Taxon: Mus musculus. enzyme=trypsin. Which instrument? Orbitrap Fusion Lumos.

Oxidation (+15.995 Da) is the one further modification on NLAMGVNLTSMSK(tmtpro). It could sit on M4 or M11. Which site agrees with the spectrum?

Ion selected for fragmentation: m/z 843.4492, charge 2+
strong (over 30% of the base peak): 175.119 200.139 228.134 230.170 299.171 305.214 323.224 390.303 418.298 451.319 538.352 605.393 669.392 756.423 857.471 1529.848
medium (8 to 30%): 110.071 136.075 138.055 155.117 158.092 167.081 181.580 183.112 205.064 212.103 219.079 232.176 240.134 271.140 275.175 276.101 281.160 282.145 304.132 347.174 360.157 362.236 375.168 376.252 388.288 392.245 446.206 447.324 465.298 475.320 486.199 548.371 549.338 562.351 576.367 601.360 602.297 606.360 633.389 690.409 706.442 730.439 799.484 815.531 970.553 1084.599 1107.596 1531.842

M4, not M11, is consistent with y3 at 669.392, y4 at 756.423 and y5 at 857.471. The site is M4: NLAM(ox)GVNLTSMSK(tmtpro).

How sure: 99%
What each peak is: 451.319: y1 +K(tmtpro), 538.352: y2 +S, 669.392: y3 +M, 756.423: y4 +S, 857.471: y5 +T, 970.553: y6 +L, 1084.599: y7 +N, 228.134: b2 +NL, 299.171: b3 +A, 446.206: b4 +M(ox), 602.297: b6 +GV, 281.160: b3-H2O, 282.145: b3-NH3, 486.199: b5-NH3, 200.139: a2, 271.140: GVN internal, 276.101: AM(ox)G internal, 304.132: M(ox)GV internal, 375.168: AM(ox)GV internal, 305.214: intact tag